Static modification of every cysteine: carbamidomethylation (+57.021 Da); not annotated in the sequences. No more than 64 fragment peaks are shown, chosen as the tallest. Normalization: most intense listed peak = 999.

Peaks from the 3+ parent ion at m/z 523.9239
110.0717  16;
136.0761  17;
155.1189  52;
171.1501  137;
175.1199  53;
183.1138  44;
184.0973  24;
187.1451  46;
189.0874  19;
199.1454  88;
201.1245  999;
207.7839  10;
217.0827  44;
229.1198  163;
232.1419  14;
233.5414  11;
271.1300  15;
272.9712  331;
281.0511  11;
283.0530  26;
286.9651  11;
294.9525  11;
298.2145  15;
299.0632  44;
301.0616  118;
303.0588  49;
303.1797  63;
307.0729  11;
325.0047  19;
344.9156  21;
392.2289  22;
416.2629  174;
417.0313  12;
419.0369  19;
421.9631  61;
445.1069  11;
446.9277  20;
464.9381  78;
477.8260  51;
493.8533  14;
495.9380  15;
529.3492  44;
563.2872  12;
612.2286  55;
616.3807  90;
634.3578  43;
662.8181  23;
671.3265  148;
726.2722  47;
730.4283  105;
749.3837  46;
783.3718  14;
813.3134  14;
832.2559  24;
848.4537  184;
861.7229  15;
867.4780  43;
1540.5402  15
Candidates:
1. N(+0.98)LSEEEHNSIIQR - 0.99
Modified residues: deamidation on N1
Chemical formula: C64H104N20O26
Monoisotopic mass: 1568.7431 Da
Observed mass: 1568.750 Da
Residues whose order the peaks leave open: N1-L2, S3-E4
Ion assignments: {"imm. H": 110.0717, "y1+": 175.1199, "int(SE-CO)": 189.0874, "a2+": 201.1245, "int(SE)": 217.0827, "b2+": 229.1198, "y2+": 303.1797, "y3+": 416.2629, "y4+": 529.3492, "y9++": 563.2872, "y5+": 616.3807, "y11-NH3++": 662.8181, "y11++": 671.3265, "y6+": 730.4283, "y7+": 867.4780}

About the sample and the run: The material is from Homo sapiens. Proteins were cut into peptides with trypsin. For these spectra the fragmentation method was HCD.